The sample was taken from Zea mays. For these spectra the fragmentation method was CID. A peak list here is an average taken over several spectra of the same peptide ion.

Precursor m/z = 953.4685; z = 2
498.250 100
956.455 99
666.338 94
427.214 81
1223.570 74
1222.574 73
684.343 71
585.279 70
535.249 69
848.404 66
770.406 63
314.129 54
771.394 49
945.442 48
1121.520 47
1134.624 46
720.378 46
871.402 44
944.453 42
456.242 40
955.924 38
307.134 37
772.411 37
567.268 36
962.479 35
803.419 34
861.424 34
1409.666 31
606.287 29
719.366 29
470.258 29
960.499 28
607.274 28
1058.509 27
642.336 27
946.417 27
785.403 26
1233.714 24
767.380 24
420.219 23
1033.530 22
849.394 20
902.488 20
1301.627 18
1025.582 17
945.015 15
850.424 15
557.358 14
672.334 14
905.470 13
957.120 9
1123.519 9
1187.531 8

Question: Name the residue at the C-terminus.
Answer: K = lysine.

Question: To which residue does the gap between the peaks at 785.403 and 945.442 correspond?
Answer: Gap 160.039: cysteine (C) with carbamidomethylation, residue mass 160.031.

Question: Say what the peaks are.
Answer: y2 +C[+57.0215]K at 307.134, y3 +I at 420.219, y4 +D at 535.249, y5 +A at 606.287, y6 +L at 719.366, y7 +E at 848.404, y9 +C[+57.0215]L at 1121.520, y10 +T at 1222.574, y15 2+ at 861.424, b3 +PSE at 314.129, b4 +L at 427.214, b5 +A at 498.250, b6 +S at 585.279, b7 +V at 684.343, b8 +T at 785.403, b9 +C[+57.0215] at 945.442, b10 +L at 1058.509, b11 +E at 1187.531, b6-H2O at 567.268, b7-H2O at 666.338, b8-H2O at 767.380, a5 at 470.258, precursor-H2O 2+ at 944.453, y7 isotope at 849.394, y10 isotope at 1223.570

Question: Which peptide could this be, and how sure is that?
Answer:
  PSELASVTC[+57.0215]LELADIC[+57.0215]K | 99%

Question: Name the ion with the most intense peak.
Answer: The peak at m/z 498.250 comes from b5, that is, the first 5 residues (PSELA), charge 1+.

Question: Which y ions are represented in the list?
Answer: y2, y3, y4, y5, y6, y7, y9, y10 and y15.

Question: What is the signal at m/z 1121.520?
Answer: The ion observed at m/z 1121.520 is y9. It represents the last 9 residues (CLELADICK), charge 1+.